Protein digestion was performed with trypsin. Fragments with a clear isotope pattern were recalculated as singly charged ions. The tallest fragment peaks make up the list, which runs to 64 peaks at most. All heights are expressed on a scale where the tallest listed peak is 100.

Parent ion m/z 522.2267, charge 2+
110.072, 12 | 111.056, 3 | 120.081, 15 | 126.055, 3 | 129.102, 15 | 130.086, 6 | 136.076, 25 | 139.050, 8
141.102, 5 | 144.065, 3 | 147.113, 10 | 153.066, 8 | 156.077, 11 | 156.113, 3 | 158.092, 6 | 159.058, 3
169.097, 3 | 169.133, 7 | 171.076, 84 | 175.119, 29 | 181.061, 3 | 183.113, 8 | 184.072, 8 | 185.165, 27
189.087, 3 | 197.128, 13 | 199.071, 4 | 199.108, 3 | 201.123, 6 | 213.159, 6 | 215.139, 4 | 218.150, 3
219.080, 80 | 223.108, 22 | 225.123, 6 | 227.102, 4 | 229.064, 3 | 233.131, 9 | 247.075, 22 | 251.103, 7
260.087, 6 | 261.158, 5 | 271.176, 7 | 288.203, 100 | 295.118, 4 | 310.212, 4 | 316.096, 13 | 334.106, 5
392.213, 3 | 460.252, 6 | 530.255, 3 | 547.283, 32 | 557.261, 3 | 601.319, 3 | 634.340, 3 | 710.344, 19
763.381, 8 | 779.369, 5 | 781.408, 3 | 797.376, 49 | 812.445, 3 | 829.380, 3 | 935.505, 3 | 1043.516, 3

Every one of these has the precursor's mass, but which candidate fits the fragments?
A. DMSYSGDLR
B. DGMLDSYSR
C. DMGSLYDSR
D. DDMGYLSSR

Answer A: DMSYSGDLR. The b and y ion matches total 8 for A, 1 for B, 3 for C and 1 for D.

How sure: near certain
Identified fragments: [(136.076, "immonium Y"), (158.092, "y1-17"), (175.119, "y1"), (219.080, "a2"), (223.108, "int(SY-28)"), (229.064, "b2-18"), (247.075, "b2"), (251.103, "int(SY)"), (260.087, "int(SGD)"), (271.176, "y2-17"), (288.203, "y2"), (316.096, "b3-18"), (334.106, "b3"), (460.252, "y4"), (530.255, "y5-17"), (547.283, "y5"), (710.344, "y6"), (779.369, "y7-18"), (797.376, "y7")]